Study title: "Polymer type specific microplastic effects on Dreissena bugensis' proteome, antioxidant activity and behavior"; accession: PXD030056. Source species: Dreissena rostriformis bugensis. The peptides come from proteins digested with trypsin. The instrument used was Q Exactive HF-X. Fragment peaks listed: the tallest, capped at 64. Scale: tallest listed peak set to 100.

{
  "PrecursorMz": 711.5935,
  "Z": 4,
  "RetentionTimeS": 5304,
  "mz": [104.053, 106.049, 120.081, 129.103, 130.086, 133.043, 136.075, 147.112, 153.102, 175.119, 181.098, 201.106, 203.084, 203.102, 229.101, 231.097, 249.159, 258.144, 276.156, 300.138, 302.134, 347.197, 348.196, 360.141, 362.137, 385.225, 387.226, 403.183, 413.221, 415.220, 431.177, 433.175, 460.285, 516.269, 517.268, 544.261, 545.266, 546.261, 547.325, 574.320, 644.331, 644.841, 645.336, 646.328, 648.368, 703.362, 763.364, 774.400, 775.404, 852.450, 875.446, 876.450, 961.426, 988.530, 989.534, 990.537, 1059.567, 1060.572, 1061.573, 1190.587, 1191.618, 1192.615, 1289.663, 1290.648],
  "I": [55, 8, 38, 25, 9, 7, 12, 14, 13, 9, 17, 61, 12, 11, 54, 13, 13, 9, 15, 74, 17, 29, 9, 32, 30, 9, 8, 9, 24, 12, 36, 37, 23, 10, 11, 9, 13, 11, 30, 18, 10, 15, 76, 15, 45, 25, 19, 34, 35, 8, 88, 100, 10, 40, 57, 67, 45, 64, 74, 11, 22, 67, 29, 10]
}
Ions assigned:
175.119	y1
347.197	y3
460.285	y4
547.325	y5
648.368	y6
852.450	y8
763.364	b6
249.159	a2
120.081	imm. F
133.043	imm. C(cam)
136.075	imm. Y
Proposed sequence: LYKDDQPLDDNKTLGDC(cam)GFTSLTAR
Estimated confidence: 90%
Modifications: carbamidomethylation on C17 | Chemical formula: C121H191N33O44S | Calculated mass: 2842.3443 Da | Share of listed intensity explained: 13% | Bond coverage: 7 of 24 | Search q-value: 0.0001 | From protein: Elongin-B (DPMN_012366, A0A9D4N6W4) | Protein positions: 44-68 | Residues whose order the peaks leave open: L1-Q6, P7-C17, G18-F19, T23-A24